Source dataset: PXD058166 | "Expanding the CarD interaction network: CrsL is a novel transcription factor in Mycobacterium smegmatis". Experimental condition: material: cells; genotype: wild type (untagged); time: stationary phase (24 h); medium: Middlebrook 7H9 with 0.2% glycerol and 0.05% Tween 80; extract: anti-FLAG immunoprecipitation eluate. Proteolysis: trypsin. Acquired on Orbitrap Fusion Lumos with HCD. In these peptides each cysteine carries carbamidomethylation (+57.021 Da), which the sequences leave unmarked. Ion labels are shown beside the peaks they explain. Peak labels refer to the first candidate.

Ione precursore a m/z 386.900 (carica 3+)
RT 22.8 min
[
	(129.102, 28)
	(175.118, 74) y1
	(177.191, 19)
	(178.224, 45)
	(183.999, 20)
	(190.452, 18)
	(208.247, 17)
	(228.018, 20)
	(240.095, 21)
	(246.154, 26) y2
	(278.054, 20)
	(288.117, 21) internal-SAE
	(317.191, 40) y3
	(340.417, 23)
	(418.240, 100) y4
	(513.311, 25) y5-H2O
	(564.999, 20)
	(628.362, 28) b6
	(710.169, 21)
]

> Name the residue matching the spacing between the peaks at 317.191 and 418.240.
The observed gap, 101.049, agrees with the residue mass of threonine (T), 101.048.

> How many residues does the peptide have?
11 residues in total.

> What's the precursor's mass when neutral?
(m/z − 1.00728) × 3 = 1157.678 Da.

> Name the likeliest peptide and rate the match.
KVSAELLTAAR
P(correct): 99%